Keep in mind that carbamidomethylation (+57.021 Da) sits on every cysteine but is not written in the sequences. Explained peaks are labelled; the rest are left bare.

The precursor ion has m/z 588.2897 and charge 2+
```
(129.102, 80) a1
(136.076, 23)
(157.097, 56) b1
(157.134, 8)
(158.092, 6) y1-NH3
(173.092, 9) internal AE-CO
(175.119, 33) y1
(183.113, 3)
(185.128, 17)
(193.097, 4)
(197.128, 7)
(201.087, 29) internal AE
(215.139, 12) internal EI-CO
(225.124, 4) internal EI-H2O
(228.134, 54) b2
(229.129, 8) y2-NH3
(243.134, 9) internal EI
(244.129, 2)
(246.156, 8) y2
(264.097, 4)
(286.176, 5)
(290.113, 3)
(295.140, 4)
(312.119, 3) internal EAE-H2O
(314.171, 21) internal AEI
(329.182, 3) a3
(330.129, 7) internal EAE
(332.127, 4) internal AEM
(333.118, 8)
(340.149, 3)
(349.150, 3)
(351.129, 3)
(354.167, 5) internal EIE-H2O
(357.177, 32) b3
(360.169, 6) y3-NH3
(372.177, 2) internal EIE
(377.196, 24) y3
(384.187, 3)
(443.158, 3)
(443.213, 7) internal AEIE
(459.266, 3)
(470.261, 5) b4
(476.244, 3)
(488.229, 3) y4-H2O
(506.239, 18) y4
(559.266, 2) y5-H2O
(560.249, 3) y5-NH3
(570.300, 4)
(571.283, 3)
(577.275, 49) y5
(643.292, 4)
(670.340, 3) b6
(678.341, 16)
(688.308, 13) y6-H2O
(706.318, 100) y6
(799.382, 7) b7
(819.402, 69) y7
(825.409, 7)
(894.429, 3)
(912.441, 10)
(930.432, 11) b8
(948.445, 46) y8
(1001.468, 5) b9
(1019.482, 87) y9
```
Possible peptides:
#1 (carb)-IAEIEAEMAR	confident, 99%
Modifications: carbamylation on the N-terminus; Precursor error: -0.3 ppm; Bond coverage: 9 of 9; Protein: Developmentally-regulated GTP-binding protein 1 (DRG1, Q9Y295); Location: 8-17; Residues whose order the peaks leave open: none

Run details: Sample from Homo sapiens. The sample: clinical group: histologically normal; time: adult; material: CD4+ T cells; extract: basic reversed-phase peptide fractionation; method: basic reversed-phase fractionation, LTQ Orbitrap Elite; fraction: 19. For digestion, trypsin was used. Note that fragmentation was by HCD.